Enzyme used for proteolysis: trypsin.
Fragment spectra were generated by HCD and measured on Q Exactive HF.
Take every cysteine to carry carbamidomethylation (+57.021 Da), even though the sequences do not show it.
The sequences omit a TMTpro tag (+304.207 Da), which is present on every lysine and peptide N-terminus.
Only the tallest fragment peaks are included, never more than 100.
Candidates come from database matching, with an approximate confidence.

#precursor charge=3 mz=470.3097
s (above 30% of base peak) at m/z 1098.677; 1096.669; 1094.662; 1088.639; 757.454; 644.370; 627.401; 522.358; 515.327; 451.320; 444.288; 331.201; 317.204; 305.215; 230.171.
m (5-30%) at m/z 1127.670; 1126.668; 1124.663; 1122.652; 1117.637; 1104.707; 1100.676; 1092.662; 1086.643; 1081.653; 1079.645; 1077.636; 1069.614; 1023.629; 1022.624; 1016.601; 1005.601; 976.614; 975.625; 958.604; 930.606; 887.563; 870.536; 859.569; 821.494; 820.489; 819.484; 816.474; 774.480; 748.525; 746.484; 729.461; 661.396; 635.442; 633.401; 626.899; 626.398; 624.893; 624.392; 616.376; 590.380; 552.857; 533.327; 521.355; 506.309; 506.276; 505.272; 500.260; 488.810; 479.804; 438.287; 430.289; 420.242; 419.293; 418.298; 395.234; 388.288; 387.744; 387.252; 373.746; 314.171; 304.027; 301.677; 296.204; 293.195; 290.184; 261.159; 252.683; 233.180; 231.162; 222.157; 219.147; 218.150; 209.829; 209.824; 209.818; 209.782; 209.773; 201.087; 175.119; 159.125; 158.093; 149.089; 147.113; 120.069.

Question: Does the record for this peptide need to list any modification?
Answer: Modifications to report: none.

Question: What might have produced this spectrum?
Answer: {"RAEILAK": 0.95}

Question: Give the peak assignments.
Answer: 231.162 -> b1^2; 293.195 -> y5^3; 305.215 -> tag ion; 314.171 -> int AEI; 331.201 -> b3^2; 387.744 -> b4^2; 444.288 -> b5^2; 451.320 -> y1; 479.804 -> b6^2; 515.327 -> b2-NH3; 522.358 -> y2; 633.401 -> a3; 635.442 -> y3; 644.370 -> b3-NH3; 661.396 -> b3; 746.484 -> a4; 748.525 -> y4; 757.454 -> b4-NH3; 774.480 -> b4; 859.569 -> a5; 870.536 -> b5-NH3; 887.563 -> b5; 930.606 -> a6; 958.604 -> b6